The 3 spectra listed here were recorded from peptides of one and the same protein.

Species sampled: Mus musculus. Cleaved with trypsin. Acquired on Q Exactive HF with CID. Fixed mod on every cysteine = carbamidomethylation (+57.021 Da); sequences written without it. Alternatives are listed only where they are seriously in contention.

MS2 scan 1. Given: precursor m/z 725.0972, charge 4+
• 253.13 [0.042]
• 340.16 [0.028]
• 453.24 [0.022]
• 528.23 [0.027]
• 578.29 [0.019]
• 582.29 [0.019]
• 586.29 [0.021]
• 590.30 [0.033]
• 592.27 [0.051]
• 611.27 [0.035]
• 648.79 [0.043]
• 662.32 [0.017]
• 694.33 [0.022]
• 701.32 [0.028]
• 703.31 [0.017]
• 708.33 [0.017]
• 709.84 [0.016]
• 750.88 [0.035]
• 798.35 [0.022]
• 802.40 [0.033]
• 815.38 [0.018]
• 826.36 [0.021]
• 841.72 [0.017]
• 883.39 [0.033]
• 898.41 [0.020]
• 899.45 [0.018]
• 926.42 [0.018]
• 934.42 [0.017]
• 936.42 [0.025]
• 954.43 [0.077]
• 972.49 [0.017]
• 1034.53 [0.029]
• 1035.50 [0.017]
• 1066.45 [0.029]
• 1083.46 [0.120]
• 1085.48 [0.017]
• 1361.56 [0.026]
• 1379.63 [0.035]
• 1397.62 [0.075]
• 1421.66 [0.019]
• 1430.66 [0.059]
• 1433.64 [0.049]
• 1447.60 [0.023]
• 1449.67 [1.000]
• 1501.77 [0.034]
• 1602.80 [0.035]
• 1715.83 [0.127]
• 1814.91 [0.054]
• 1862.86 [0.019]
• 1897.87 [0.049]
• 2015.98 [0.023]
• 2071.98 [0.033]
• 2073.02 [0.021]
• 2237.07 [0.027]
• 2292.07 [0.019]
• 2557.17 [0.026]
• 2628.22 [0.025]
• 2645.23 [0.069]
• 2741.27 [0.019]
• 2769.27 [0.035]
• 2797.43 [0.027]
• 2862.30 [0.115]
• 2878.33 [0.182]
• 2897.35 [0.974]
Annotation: y2 +PH at 253.13, y3 +S at 340.16, y4 +L at 453.24, y5 +H at 590.30, y9 at 1034.53, y10^2 +H at 586.29, y12^2 +SE at 694.33, y13^2 +I at 750.88, y15 +NT at 1715.83, y16 +V at 1814.91, y19 +GAE at 2071.98, y25 at 2769.27, b5 at 611.27, b7 +SQ at 826.36, b8 +G at 883.39, b9 +A at 954.43, b10 +E at 1083.46, b12^2 +VN at 648.79, b13 +T at 1397.62, b24 at 2645.23, y16-17^2 at 899.45, b9-18 at 936.42, b10-17 at 1066.45, b13-18 at 1379.63, b24-17 at 2628.22, a9 at 926.42, p at 2897.35
Peptide: KGCQHSQGAEVNTISEHTETLHLSPH
Certainty: 0.99

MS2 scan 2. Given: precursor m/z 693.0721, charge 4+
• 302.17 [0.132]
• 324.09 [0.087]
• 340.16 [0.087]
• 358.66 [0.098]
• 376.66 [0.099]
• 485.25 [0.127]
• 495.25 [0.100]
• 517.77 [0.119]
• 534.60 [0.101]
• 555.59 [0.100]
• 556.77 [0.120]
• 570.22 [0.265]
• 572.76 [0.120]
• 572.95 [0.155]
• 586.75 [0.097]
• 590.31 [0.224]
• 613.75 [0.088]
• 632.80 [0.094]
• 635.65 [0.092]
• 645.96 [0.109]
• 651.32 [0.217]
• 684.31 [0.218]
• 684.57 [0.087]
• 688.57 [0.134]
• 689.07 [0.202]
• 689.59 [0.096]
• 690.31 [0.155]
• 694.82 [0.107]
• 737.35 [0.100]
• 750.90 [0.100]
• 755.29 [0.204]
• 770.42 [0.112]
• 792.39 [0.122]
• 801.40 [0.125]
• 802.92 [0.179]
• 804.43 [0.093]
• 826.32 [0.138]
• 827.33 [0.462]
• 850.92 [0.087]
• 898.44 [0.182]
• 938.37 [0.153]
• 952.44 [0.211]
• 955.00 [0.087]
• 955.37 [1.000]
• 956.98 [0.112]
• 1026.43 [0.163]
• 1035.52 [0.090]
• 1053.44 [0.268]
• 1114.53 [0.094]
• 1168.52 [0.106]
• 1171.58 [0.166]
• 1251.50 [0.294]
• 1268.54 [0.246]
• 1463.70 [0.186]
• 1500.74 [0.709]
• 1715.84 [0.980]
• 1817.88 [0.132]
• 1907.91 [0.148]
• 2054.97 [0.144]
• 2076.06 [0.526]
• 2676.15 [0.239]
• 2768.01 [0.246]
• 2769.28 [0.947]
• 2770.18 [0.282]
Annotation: y3 +SPH at 340.16, y5 +HL at 590.31, y7 +TL at 804.43, y9^2 +TE at 517.77, y10 +H at 1171.58, y13 +ISE at 1500.74, y14^2 +T at 801.40, y14^3 at 534.60, y15 +N at 1715.84, b5 at 570.22, b7 +QG at 755.29, b8 +A at 826.32, b9 +E at 955.37, y14-18^2 at 792.39, y19-17 at 2054.97, b12-18 at 1251.50, p-18^4 at 688.57, p at 2769.28
Peptide: GCQHSQGAEVNTISEHTETLHLSPH
Certainty: 0.99

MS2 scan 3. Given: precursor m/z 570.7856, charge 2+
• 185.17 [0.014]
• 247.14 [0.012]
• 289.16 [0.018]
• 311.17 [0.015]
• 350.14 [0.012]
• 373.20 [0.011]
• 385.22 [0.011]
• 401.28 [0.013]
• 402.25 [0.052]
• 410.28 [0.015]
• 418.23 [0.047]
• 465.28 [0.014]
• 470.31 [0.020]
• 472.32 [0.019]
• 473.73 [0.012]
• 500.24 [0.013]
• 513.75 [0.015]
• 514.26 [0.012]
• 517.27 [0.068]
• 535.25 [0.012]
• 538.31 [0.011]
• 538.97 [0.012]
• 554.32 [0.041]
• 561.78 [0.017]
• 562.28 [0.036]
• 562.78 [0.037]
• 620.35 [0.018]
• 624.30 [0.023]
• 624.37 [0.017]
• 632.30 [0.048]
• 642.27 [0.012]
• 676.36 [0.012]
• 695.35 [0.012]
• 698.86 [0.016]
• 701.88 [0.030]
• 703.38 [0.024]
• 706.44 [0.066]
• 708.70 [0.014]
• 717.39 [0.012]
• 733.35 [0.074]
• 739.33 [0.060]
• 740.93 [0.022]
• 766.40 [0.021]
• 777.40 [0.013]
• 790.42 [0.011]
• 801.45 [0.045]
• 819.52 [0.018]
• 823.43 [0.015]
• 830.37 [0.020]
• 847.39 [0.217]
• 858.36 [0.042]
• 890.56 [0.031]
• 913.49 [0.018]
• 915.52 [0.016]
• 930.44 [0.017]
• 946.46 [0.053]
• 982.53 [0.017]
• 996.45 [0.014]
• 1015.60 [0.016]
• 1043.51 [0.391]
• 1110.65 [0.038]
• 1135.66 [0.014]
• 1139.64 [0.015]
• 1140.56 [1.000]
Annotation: y3 +LNR at 402.25, y4 +D at 517.27, y5 +D at 632.30, y6 +T at 733.35, y7 +N at 847.39, y8 +V at 946.46, y8^2 at 473.73, y9 +P at 1043.51, b6 at 624.30, b7 +D at 739.33, y3-17 at 385.22, y4-17 at 500.24, y7-17 at 830.37, y9-17^2 at 513.75, p-18^2 at 561.78, p-17^2 at 562.28, p at 1140.56, int PVN at 311.17, p-17^2 iso1 at 562.78
Peptide: PPVNTDDLNR
Certainty: 0.99

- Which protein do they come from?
  Thrombospondin-2 (Thbs2, Q03350).

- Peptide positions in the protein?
  PPVNTDDLNR (64-73), KGCQHSQGAEVNTISEHTETLHLSPH (224-249), GCQHSQGAEVNTISEHTETLHLSPH (225-249).

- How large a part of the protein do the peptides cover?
  The sequence coverage is 36 of 1172 residues, equal to 3%.